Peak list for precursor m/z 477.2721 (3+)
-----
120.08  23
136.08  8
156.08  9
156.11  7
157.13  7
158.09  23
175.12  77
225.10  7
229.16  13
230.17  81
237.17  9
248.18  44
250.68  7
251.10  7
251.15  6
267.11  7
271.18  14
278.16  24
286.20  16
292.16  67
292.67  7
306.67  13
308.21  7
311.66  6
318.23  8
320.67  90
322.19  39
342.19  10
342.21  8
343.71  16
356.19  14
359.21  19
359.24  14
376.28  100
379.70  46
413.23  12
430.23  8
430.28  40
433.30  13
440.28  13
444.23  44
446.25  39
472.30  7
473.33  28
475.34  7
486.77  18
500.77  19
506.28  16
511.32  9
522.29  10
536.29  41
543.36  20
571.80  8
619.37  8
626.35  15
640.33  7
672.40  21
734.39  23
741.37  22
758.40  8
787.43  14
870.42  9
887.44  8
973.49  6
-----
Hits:
* [TMT6plex]-ARADDELAALR | near certain
Chemical formula: C57[13C]4H105N18[15N]O20; Precursor error: +4.0 ppm; Share of listed intensity explained: 45%; Backbone bonds with an ion: 8 of 10; Species: Mus musculus; Residues whose order the peaks leave open: A1-R2, A3-D4
Peak assignments:
-----
120.08  23 (unassigned)
136.08  8 (unassigned)
156.08  9 (unassigned)
156.11  7 (unassigned)
157.13  7 (unassigned)
158.09  23 (y1-NH3)
175.12  77 (y1)
225.10  7 (unassigned)
229.16  13 (b2 2+)
230.17  81 (cleaved tag)
237.17  9 (unassigned)
248.18  44 (unassigned)
250.68  7 (unassigned)
251.10  7 (unassigned)
251.15  6 (unassigned)
267.11  7 (unassigned)
271.18  14 (y2-NH3)
278.16  24 (unassigned)
286.20  16 (unassigned)
292.16  67 (unassigned)
292.67  7 (unassigned)
306.67  13 (unassigned)
308.21  7 (unassigned)
311.66  6 (unassigned)
318.23  8 (unassigned)
320.67  90 (unassigned)
322.19  39 (b4 2+)
342.19  10 (unassigned)
342.21  8 (y3-NH3)
343.71  16 (unassigned)
356.19  14 (unassigned)
359.21  19 (unassigned)
359.24  14 (y3)
376.28  100 (unassigned)
379.70  46 (b5 2+)
413.23  12 (unassigned)
430.23  8 (unassigned)
430.28  40 (y4)
433.30  13 (unassigned)
440.28  13 (b2-NH3)
444.23  44 (b6 2+)
446.25  39 (unassigned)
472.30  7 (unassigned)
473.33  28 (unassigned)
475.34  7 (unassigned)
486.77  18 (unassigned)
500.77  19 (b7 2+)
506.28  16 (unassigned)
511.32  9 (b3-NH3)
522.29  10 (unassigned)
536.29  41 (b8 2+)
543.36  20 (y5)
571.80  8 (b9 2+)
619.37  8 (unassigned)
626.35  15 (b4-NH3)
640.33  7 (unassigned)
672.40  21 (y6)
734.39  23 (unassigned)
741.37  22 (b5-NH3)
758.40  8 (b5)
787.43  14 (y7)
870.42  9 (b6-NH3)
887.44  8 (b6)
973.49  6 (y9)
-----

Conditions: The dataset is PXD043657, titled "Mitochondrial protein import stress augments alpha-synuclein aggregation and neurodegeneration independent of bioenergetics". Biological source: Mus musculus. Recorded for this sample: material: spinal cord, Triton X-100 insoluble fraction; extract: 0.5% Triton X-100 insoluble fraction. The proteins underwent trypsin digestion. Mass spectrometer used: Orbitrap Fusion Lumos.